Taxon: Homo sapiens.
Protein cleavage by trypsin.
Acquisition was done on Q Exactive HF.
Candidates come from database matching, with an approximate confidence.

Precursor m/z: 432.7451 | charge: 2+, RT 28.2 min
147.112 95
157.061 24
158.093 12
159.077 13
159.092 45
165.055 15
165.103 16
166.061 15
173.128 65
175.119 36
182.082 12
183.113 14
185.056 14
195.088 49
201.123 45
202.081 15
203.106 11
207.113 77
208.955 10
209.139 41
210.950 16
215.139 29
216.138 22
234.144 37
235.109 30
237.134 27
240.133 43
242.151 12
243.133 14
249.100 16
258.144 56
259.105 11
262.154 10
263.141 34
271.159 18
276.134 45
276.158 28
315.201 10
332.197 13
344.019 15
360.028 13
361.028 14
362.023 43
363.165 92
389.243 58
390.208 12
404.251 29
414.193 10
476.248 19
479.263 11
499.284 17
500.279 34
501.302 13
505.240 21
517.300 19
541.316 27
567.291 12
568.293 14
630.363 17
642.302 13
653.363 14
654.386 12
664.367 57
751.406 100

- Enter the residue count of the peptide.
  A total of 7 residues.

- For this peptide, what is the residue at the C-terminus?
  Residue: lysine (K).

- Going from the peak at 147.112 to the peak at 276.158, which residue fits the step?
  Gap: 129.046 | Match: glutamate (E) | Residue mass: 129.043

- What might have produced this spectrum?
  ISFQIEK (0.99)

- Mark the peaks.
  y(1): 147.112
a(2): 173.128
b(2)-H2O: 183.113
b(2): 201.123
y(2)-H2O: 258.144
y(2): 276.158
int. SFQ: 363.165
y(3): 389.243
b(4): 476.248
y(4)-H2O: 499.284
y(4)-NH3: 500.279
y(4): 517.300
y(5): 664.367
y(6): 751.406

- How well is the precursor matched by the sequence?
  The theoretical value, m/z 432.7449, yields a relative error of +0.4 ppm.